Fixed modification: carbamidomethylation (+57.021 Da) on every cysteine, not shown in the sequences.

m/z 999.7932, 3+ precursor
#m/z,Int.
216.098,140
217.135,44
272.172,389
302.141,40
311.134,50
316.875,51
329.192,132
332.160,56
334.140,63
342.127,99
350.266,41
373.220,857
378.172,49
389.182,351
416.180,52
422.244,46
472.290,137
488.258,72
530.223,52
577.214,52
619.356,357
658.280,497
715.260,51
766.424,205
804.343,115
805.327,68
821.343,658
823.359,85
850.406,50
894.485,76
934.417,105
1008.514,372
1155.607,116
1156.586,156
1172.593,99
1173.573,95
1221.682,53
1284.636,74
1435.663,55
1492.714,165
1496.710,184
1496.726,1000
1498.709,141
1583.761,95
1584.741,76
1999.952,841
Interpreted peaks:
ion	m/z
internal-SQ	216.098
y2	272.172
b3-H2O	311.134
internal-FSP	332.160
internal-FGE	334.140
y3	373.220
b4	416.180
y4	472.290
b5	530.223
y5	619.356
b6	658.280
y6	766.424
b7	821.343
y7	894.485
b8	934.417
y8	1008.514
y9	1155.607
y10	1284.636
y12	1496.710
y13	1583.761
Possible identities:
- [Acetyl]-ASQSNQYIFGEFSPDEFNQFFVTPR, probability 99%
Protein: Ubiquitin carboxyl-terminal hydrolase (usp10, A0A0R4IVE2)
Species: Danio rerio

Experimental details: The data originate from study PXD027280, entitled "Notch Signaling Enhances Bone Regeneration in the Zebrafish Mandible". In terms of species, the sample is from Danio rerio. The sample: material: regenerating mandible tissue. Proteolytic enzyme: trypsin. Instrument of acquisition: Q Exactive HF. Multiply charged fragments may be listed at their singly charged m/z, since the data were charge-deconvoluted.